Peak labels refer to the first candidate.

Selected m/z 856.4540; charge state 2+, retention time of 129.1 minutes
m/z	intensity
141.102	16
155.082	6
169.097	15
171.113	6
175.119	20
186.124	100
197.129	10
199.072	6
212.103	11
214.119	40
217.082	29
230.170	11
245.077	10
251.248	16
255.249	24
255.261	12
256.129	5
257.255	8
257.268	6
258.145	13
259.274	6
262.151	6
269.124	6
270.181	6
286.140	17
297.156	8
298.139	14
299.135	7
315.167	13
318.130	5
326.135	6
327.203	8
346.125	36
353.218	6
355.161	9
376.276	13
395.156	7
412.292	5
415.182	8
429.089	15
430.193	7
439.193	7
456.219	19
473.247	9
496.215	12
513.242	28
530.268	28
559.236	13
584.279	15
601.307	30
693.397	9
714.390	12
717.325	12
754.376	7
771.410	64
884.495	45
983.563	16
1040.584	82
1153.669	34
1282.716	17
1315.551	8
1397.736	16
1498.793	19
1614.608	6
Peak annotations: 175.12 -> y1+, 262.15 -> y2+, 473.25 -> y4+, 530.27 -> y5+, 601.31 -> y6+, 714.39 -> y7+, 771.41 -> y8+, 884.50 -> y9+, 983.56 -> y10+, 1040.58 -> y11+, 1153.67 -> y12+, 1282.72 -> y13+, 1397.74 -> y14+, 1498.79 -> y15+, 214.12 -> b2+, 315.17 -> b3+, 430.19 -> b4+, 559.24 -> b5+, 456.22 -> y4-NH3+, 513.24 -> y5-NH3+, 584.28 -> y6-NH3+, 297.16 -> b3-H2O+, 298.14 -> b3-NH3+, 186.12 -> a2+, 155.08 -> int. GP, 171.11 -> int. IG, 199.07 -> int. TD-H2O, 212.10 -> int. PN, 217.08 -> int. TD, 245.08 -> int. DE, 269.12 -> int. GPN, 270.18 -> int. IGV, 299.14 -> int. PNS, 327.20 -> int. GVLG, 346.13 -> int. TDE, 415.18 -> int. DEIG
Candidate peptides:
#1 NVTDEIGVLGIAGPNSR [very high, 99%]
Mods: none | Molecular formula: C72H122N22O26 | Calculated mass: 1710.8901 Da | Precursor error: +2.0 ppm | Backbone bonds with an ion: 14 of 16 | Order not fixed by the main ion series: N1-V2, P14-N15

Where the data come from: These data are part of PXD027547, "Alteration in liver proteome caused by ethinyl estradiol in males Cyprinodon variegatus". The sample is from Cyprinodon variegatus. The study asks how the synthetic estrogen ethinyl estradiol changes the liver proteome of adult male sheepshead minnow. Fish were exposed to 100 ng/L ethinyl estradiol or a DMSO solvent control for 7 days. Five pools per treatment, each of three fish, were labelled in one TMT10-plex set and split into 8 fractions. Sample details: run type: fraction series; material: liver; sex: male; TMT mix: 5 ethinyl estradiol 100 ng/L pools and 5 solvent control (DMSO) pools; time: 7 days exposure. enzyme=trypsin. Measured on LTQ Orbitrap Elite.